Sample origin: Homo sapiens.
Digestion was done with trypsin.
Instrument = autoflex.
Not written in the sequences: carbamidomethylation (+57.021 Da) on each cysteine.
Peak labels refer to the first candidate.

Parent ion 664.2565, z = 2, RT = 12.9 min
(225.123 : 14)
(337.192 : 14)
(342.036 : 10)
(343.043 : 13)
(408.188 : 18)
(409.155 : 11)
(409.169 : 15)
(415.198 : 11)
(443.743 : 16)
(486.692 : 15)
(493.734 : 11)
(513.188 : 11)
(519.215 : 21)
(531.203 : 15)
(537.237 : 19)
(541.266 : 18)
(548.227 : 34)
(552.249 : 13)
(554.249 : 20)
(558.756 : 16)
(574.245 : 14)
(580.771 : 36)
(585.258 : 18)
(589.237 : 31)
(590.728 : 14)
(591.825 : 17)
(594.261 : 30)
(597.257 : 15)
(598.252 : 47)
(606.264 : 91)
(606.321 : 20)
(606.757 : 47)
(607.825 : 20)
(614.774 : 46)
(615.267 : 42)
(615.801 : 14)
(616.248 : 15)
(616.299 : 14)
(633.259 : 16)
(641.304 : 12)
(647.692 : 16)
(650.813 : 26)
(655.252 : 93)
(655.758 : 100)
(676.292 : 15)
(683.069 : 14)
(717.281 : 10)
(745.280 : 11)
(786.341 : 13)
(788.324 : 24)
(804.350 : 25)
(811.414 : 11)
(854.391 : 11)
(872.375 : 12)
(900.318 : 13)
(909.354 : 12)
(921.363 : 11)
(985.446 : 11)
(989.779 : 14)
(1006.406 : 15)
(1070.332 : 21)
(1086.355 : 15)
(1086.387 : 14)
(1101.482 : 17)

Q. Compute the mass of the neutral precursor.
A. Subtract 1.00728 from the m/z and multiply the result by 2: 1326.498 Da.

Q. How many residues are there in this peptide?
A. The peptide has 10 residues.

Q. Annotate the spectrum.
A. 548.227 is y4, 676.292 is y5, 804.350 is y6, 1086.387 is y8, 409.155 is b3, 415.198 is y3-H2O, 531.203 is y4-NH3, 786.341 is y6-H2O, 1101.482 is y9-H3PO4, 225.123 is b2-NH3, 554.249 is b5-H3PO4, 615.267 is precursor-H3PO4++, 655.252 is precursor-H2O++, 655.758 is precursor-NH3++

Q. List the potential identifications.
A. QLS[Phospho]DQQDEER (0.99)

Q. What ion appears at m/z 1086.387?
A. The identity of the m/z 1086.387 peak is y8: the last 8 residues (SDQQDEER), charge 1+.

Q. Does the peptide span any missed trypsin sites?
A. Zero.